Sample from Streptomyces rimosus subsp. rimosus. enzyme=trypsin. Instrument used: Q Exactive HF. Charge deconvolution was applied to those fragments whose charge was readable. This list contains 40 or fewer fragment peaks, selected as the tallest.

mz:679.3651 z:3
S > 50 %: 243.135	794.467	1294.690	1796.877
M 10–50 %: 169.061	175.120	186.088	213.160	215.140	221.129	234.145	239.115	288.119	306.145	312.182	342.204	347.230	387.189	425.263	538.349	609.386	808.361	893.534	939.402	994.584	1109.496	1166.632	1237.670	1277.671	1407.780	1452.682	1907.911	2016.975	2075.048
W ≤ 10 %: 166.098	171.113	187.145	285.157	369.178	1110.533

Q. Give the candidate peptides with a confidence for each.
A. {"IEVADTIGAGDTVNAALLHR": "99%"}

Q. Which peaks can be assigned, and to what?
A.
int(VA): 171.113
y1: 175.120
int(NA): 186.088
a2: 215.140
b2: 243.135
int(VNA): 285.157
int(ADT): 288.119
y2: 312.182
b3: 342.204
int(VADT): 387.189
y3: 425.263
y4: 538.349
y5: 609.386
y7: 794.467
y8: 893.534
y9: 994.584
y11: 1166.632
y12: 1237.670
y13-NH3: 1277.671
y13: 1294.690
y14: 1407.780

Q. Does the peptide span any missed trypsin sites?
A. Zero.

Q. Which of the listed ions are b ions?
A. b2 and b3.